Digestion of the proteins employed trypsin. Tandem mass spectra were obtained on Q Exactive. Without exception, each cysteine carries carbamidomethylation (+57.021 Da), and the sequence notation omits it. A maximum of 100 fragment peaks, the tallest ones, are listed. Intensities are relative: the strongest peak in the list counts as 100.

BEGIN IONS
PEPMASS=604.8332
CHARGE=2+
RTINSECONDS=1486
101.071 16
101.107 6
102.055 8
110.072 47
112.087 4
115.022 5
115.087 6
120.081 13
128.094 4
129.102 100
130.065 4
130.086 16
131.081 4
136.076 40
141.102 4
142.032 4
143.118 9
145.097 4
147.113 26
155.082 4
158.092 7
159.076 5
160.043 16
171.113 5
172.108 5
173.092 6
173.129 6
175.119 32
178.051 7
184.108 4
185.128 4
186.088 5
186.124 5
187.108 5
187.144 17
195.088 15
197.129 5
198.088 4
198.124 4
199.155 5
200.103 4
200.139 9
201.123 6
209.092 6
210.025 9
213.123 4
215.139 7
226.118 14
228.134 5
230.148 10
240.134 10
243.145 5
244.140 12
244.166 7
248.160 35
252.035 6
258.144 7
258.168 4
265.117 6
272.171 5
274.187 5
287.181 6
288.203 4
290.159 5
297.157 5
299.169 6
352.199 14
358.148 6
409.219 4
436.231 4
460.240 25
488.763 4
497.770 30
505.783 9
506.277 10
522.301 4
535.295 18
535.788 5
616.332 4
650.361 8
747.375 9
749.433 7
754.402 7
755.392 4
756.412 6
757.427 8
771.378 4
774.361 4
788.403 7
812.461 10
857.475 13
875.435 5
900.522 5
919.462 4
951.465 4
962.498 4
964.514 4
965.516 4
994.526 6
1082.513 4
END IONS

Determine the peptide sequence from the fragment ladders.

The precursor ion at m/z 604.8332 carries charge 2+, so its neutral mass is 1207.652 Da.

y ladder as read from the C-terminus, with water plus a proton (19.018) as the base:
y1 147.113: +128.095 = K
y2 248.160: +101.047 = T
y4 460.240: +212.080 = a gap consistent with D + P
y ion 857.475: +397.235 = an unresolved gap
y ion 994.526: +137.051 = H
Last y ion to whole peptide (MH+): 214.13 = a gap consistent with L/I + T

b series, N-terminal residue first, counted from a proton (1.007):
b2 215.139: +214.132 = a gap consistent with L/I + T
b3 352.199: +137.060 = H
b4 409.219: +57.020 = G
b5 522.301: +113.082 = L/I
b6 650.361: +128.060 = Q
b7 749.433: +99.072 = V

Combined: (214.132 Da)HGLQV(212.080 Da)TK. These steps give only the mass of each gap. Read L as L or I.

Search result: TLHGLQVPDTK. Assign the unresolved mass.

The gap of 214.132 is TL, calculated 214.132.
The gap of 212.080 is PD, calculated 212.080.
Its calculated mass is 1207.656 Da, and the precursor gives 1207.652.

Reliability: 99%
Annotated peaks:
mz,ion
101.071,Q immonium
101.107,K immonium
110.072,H immonium
129.102,y1-H2O
130.086,y1-NH3
147.113,y1
187.144,a2
197.129,b2-H2O
215.139,b2
230.148,y2-H2O
248.160,y2
299.169,GLQ internal
352.199,b3
409.219,b4
436.231,HGLQ internal
460.240,y4
488.763,y9-H2O 2+
497.770,y9 2+
522.301,b5
650.361,b6
749.433,b7
857.475,y8
994.526,y9